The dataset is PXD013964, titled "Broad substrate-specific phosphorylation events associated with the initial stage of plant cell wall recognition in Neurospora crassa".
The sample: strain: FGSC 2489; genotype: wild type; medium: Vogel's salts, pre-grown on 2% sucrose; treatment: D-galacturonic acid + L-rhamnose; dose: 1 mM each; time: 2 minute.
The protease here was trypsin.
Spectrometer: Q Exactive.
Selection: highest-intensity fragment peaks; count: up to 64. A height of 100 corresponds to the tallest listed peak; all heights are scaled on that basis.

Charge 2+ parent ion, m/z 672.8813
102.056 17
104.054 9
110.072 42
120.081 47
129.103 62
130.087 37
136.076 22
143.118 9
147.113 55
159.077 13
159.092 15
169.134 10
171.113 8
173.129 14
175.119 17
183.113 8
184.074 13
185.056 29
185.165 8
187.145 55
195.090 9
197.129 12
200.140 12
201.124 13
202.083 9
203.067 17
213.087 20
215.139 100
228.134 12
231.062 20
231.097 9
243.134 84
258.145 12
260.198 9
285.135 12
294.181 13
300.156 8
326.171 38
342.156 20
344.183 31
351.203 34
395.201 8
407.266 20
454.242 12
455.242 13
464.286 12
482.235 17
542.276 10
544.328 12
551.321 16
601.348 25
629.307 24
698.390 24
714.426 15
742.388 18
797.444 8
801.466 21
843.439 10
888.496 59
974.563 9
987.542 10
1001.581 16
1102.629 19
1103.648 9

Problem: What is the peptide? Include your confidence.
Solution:
* LETLSSLGHFLK (prob. 99%)

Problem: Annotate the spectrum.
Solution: 102.056: immonium E | 110.072: immonium H | 120.081: immonium F | 129.103: y1-H2O | 130.087: y1-NH3 | 143.118: int. LG-CO | 147.113: y1 | 171.113: int. LG | 173.129: int. LS-CO | 183.113: int. LS-H2O | 195.090: int. GH | 201.124: int. LS | 213.087: int. ET-H2O | 215.139: a2 | 231.097: int. ET | 243.134: b2 | 258.145: int. SLG | 260.198: y2 | 285.135: int. HF | 326.171: b3-H2O | 342.156: int. GHF | 344.183: b3 | 407.266: y3 | 455.242: int. LGHF | 544.328: y4 | 601.348: y5 | 714.426: y6 | 801.466: y7 | 888.496: y8 | 1001.581: y9 | 1102.629: y10

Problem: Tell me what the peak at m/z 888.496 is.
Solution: m/z 888.496 corresponds to y8, i.e. the last 8 residues (SSLGHFLK), charge 1+.

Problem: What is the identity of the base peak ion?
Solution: The identity of the m/z 215.139 peak is a2: the first 2 residues (LE), charge 1+, minus CO.

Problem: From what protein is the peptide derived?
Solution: Histidine phosphotransferase-1 (hpt-1, V5IQ72), residues 75 to 86.

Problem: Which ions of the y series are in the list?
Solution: y1, y2, y3, y4, y5, y6, y7, y8, y9 and y10.